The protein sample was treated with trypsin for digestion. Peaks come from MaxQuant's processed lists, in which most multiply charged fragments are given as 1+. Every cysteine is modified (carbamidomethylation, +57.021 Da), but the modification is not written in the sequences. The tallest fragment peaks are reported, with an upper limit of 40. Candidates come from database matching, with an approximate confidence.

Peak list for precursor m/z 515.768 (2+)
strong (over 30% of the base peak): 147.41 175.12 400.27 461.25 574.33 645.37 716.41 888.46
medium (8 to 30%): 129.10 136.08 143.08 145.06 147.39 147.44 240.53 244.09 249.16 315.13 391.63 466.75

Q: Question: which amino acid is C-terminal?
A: Arginine, R.

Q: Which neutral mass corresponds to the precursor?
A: First m/z − 1.00728, then × 2: 1029.521 Da.

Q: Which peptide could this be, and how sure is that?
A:
1. AAGDAALGSAAR: confident

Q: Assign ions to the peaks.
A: 143.08 is b2 | 145.06 is int. GS | 175.12 is y1 | 244.09 is int. AGD | 315.13 is b4 | 461.25 is y5 | 574.33 is y6 | 645.37 is y7 | 716.41 is y8 | 888.46 is y10

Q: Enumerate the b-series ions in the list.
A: b2 and b4.

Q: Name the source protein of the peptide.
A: non-specific serine/threonine protein kinase (LOC113503141, A0A7E5WKW3, Trichoplusia ni), residues 1167 to 1178.

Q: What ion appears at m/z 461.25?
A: The ion y5 gives the peak at m/z 461.25; it corresponds to the last 5 residues (GSAAR), charge 1+.

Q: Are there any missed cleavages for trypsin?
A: It has none.